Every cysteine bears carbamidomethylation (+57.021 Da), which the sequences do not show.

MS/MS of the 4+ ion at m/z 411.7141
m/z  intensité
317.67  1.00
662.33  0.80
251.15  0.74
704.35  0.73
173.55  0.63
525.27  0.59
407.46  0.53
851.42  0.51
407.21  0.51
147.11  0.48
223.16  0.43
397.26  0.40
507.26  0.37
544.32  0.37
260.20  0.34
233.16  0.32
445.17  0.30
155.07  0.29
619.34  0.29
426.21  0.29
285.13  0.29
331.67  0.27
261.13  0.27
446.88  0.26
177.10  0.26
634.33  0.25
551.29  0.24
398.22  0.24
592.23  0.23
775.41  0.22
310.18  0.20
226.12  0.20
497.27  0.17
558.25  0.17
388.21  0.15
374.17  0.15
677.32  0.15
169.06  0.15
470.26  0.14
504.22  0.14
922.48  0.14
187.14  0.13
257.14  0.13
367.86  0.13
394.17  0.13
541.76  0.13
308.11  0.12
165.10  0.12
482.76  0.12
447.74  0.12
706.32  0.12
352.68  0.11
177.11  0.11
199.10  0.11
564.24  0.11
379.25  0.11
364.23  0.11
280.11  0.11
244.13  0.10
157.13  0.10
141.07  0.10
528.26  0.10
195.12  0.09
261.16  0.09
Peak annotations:
b6-H2O	662.33
LH internal	251.15
y5	704.35
b5-H2O	525.27
parent-H2O++++ isotope	407.46
y6	851.42
parent-H2O++++	407.21
y1	147.11
LH-CO internal	223.16
y3	397.26
y4	544.32
y2	260.20
LF-CO internal	233.16
CFH internal	445.17
y6++	426.21
FH internal	285.13
b6-H2O++	331.67
y8++	551.29
HLF internal	398.22
FCFH internal	592.23
b7-H2O	775.41
HLFC internal	558.25
b7-H2O++	388.21
b2-H2O	169.06
b8-H2O	922.48
FH-CO internal	257.14
y8+++	367.86
b9-H2O++	541.76
FC internal	308.11
y7++	482.76
y5++	352.68
y3-H2O	379.25
LHL internal	364.23
FC-CO internal	280.11
DK internal	244.13
LF internal	261.16
First choice: EGDKLHLFCFHLK (confidence 0.99)
Formula: C76H114N20O19S; Calculated mass: 1642.8290 Da; Bonds covered: 8 of 12; Measured neutral mass: 1642.827 Da

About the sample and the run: The origin of the sample is Mus musculus. Conditions of this sample: material: macrophage protein extract; treatment: LPS stimulation overnight; dose: 500 ng/ml LPS; extract: immunoprecipitation with biotinylated monoclonal antibody. Proteins were cut into peptides with trypsin. Instrument and fragmentation method: Orbitrap Fusion Lumos, HCD.